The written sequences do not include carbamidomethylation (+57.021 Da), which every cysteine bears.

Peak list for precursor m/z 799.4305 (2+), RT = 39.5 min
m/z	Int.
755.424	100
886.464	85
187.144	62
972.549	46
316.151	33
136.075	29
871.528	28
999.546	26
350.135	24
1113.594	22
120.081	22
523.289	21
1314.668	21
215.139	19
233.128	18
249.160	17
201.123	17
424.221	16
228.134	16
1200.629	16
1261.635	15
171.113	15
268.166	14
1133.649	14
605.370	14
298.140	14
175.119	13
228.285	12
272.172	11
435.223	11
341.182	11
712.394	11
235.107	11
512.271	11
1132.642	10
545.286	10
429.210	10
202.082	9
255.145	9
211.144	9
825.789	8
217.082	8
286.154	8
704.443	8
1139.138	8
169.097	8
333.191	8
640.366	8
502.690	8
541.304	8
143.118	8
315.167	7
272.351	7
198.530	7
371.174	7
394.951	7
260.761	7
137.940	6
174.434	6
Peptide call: VAINSNIMPICLPR (confidence 99%)
Mods: only the fixed ones | Molecular formula: C69H120N20O19S2 | Calculated mass: 1596.8480 Da | Mass error: -1.0 ppm | Explained intensity: 38% | Cleavages seen: 10 of 13 | Measured neutral mass: 1596.846 Da | Residues whose order the peaks leave open: V1-A2, P9-I10, C11-L12
Matched peaks: a2 (143.118); b2 (171.113); y1 (175.119); y2-NH3 (255.145); y2 (272.172); internal INS (315.167); internal PIC (371.174); internal INSN (429.210); y7-NH3^2 (435.223); y4 (545.286); b7 (712.394); y6 (755.424); y7 (886.464); y8 (999.546); y9 (1113.594); y10 (1200.629); y11 (1314.668)

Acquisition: The proteins had been digested by trypsin. Mass spectrometer used: Q Exactive.